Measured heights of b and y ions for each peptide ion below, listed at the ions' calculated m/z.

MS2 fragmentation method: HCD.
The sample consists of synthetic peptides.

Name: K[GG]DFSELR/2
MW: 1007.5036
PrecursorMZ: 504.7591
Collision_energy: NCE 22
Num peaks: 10
175.119 21 y1
288.203 71 y2
358.172 50 b2
417.246 11 y3
504.278 97 y4
592.273 5 b4
651.346 100 y5
721.315 37 b5
766.373 44 y6
834.399 13 b6

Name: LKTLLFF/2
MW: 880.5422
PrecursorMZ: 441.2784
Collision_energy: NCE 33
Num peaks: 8
166.086 100 y1
242.186 12 b2
313.155 31 y2
343.234 8 b3
456.318 19 b4
569.402 14 b5
716.471 6 b6
768.465 6 y6

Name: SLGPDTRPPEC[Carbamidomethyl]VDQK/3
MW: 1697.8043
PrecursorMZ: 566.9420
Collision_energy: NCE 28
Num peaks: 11
147.113 2 y1
201.123 16 b2
258.145 9 b3
275.171 9 y2
390.198 2 y3
615.301 21 y10^2
672.814 21 y11^2
712.827 2 b13^2
721.341 17 y12^2
749.851 100 y13^2
972.445 3 y8

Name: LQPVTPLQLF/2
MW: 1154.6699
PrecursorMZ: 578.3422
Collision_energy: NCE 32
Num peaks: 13
166.086 96 y1
242.150 100 b2
279.170 66 y2
339.203 86 b3
407.229 10 y3
438.271 7 b4
539.319 29 b5
617.366 39 y5
636.372 58 b6
718.413 14 y6
749.456 50 b7
877.514 30 b8
914.535 15 y8

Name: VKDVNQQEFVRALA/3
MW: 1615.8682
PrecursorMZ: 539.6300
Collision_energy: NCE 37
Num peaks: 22
203.139 5 y2
228.171 17 b2
278.658 8 b5^2
342.687 19 b6^2
343.198 29 b3
406.717 2 b7^2
430.277 32 y4
442.266 16 b4
529.346 56 y5
556.309 12 b5
672.357 8 b11^2
676.414 100 y6
684.367 8 b6
707.875 1 b12^2
759.407 3 y13^2
805.457 69 y7
812.426 3 b7
933.515 16 y8
941.469 2 b8
1061.574 2 y9
1088.537 1 b9
1187.605 2 b10